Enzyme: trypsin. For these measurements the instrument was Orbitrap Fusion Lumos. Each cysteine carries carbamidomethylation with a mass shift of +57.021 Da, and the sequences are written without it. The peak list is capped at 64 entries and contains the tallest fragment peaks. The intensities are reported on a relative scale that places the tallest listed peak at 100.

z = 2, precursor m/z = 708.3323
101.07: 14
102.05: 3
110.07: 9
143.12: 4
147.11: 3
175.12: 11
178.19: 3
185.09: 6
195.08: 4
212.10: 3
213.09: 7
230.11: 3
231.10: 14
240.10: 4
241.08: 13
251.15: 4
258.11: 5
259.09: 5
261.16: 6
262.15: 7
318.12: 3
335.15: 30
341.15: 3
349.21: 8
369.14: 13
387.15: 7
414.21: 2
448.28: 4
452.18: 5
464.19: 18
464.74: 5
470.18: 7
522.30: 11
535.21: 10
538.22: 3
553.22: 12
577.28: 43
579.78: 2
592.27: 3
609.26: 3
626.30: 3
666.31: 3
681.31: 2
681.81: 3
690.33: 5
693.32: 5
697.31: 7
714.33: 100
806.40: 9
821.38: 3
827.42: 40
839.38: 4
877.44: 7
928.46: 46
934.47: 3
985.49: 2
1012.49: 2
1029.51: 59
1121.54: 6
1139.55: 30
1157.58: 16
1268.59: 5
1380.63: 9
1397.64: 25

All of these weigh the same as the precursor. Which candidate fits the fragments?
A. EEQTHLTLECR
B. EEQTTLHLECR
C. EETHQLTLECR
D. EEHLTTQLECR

Final answer: B, EEQTTLHLECR.

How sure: 0.99
Marked peaks:
- 175.12: y1
- 335.15: y2
- 464.19: y3
- 577.28: y4
- 714.33: y5
- 827.42: y6
- 414.21: y6^2
- 928.46: y7
- 464.74: y7^2
- 1029.51: y8
- 1157.58: y9
- 259.09: b2
- 387.15: b3
- 839.38: b7
- 318.12: y2-NH3
- 697.31: y5-NH3
- 1012.49: y8-NH3
- 1139.55: y9-H2O
- 1268.59: y10-H2O
- 241.08: b2-H2O
- 369.14: b3-H2O
- 470.18: b4-H2O
- 821.38: b7-H2O
- 934.47: b8-H2O
- 102.05: a1
- 231.10: a2
- 212.10: internal QT-H2O
- 230.11: internal QT
- 240.10: internal EQ-H2O
- 251.15: internal LH
- 258.11: internal EQ
- 101.07: imm Q
- 110.07: imm H